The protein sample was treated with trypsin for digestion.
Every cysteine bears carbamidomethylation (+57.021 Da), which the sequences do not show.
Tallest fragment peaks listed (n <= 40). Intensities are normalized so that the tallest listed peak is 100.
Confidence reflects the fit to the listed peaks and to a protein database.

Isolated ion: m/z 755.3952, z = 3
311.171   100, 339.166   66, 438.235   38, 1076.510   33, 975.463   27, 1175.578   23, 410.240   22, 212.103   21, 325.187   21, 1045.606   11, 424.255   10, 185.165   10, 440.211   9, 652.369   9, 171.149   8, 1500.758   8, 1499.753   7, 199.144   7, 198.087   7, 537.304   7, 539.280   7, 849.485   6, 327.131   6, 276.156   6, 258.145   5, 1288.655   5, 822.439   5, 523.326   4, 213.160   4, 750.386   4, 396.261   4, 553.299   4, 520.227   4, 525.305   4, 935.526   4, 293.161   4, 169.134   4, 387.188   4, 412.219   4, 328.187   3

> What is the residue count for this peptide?
Length: 21 residues.

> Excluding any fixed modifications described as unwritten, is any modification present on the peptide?
Yes, as follows: cyclisation to pyroglutamate on the N-terminus.

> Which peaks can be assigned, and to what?
  311.171 a4
  339.166 b4
  438.235 b5
  1076.510 y9
  975.463 y8
  1175.578 y10
  410.240 a5
  212.103 internal-PN
  325.187 internal-PNL
  424.255 internal-PNLV
  185.165 internal-IV-CO
  440.211 internal-IDPN
  171.149 internal-VV-CO
  1500.758 y13 iso1
  1499.753 y13
  199.144 internal-VV
  198.087 a3
  537.304 b6
  327.131 internal-DPN
  276.156 y2
  258.145 y2-H2O
  1288.655 y11
  213.160 internal-IV
  750.386 y13 2+
  520.227 y4
  525.305 internal-PNLVT
  387.188 y3-H2O
  328.187 internal-VID

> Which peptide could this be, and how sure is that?
[Gln->pyro-Glu]-QGGIVVIDPNLVTPTKEDEEK
Certainty: firm

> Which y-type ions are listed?
y2, y4, y8, y9, y10, y11 and y13.